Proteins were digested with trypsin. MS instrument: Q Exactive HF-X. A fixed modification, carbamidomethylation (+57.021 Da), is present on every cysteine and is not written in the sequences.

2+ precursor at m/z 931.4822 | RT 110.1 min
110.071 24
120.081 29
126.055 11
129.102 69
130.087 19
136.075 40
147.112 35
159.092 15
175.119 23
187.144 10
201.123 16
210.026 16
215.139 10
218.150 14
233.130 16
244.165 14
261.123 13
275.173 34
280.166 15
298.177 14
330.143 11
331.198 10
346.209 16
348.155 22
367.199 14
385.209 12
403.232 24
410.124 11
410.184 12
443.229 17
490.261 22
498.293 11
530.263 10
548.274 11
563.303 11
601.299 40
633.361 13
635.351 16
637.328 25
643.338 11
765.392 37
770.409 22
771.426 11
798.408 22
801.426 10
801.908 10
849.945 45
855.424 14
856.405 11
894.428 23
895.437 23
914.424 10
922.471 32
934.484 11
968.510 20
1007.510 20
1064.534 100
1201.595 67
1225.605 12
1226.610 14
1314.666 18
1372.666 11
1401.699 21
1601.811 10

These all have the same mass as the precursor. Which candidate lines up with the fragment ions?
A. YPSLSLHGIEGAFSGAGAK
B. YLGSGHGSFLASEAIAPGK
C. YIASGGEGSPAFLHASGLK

A
Looking at matched b and y ions, we get 26 for A, 2 for B and 2 for C.

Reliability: 0.90
Fragment matches: 110.07: Imm-H | 120.08: Imm-F | 129.10: y1-18 | 130.09: y1-17 | 136.08: Imm-Y | 147.11: y1 | 201.12: y2-17 | 218.15: y2 | 233.13: a2 | 261.12: b2 | 275.17: y3 | 280.17: int(PSL-18) | 298.18: int(PSL) | 330.14: b3-18 | 346.21: y4 | 348.16: b3 | 385.21: int(PSLS) | 403.23: y5 | 443.23: b4-18 | 490.26: y6 | 498.29: int(PSLSL) | 530.26: b5-18 | 548.27: b5 | 601.30: y13^2 | 635.35: int(PSLSLH) | 637.33: y7 | 643.34: b6-18 | 765.39: y9 | 798.41: b7 | 801.43: y17^2 | 849.95: y18^2 | 855.42: b8 | 894.43: y10 | 895.44: y10 isotope | 922.47: prec-18^2 | 968.51: b9 | 1007.51: y11 | 1064.53: y12 | 1201.60: y13 | 1225.61: b12 | 1226.61: b12 isotope | 1314.67: y14 | 1372.67: b13 | 1401.70: y15 | 1601.81: y17